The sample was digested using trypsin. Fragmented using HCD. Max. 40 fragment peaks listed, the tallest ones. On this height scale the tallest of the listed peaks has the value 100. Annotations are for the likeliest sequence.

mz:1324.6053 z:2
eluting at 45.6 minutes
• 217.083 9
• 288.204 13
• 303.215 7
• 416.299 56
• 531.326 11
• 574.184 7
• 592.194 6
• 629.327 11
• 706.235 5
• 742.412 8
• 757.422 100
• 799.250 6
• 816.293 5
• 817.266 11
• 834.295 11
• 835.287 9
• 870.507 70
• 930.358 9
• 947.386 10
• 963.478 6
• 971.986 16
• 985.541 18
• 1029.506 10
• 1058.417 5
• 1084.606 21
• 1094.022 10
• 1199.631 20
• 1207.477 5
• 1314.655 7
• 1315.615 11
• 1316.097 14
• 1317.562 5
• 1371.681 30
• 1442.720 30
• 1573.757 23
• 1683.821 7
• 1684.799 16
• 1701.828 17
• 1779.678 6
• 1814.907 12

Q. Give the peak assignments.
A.
217.083 → b2
303.215 → y2
416.299 → y3
531.326 → y4
574.184 → b5-H2O
592.194 → b5
706.235 → b6
757.422 → y6
816.293 → b7-H2O
817.266 → b7-NH3
834.295 → b7
870.507 → y7
930.358 → b8-NH3
947.386 → b8
963.478 → y17-NH3++
971.986 → y17++
985.541 → y8
1058.417 → b9-NH3
1084.606 → y9
1199.631 → y10
1314.655 → y11
1316.097 → parent-NH3++
1371.681 → y12
1442.720 → y13
1573.757 → y14
1683.821 → y15-H2O
1684.799 → y15-NH3
1701.828 → y15
1814.907 → y16

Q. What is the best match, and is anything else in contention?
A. SEMDENQIQMAGDDVDLPEDLRK
Confidence: firm, 99%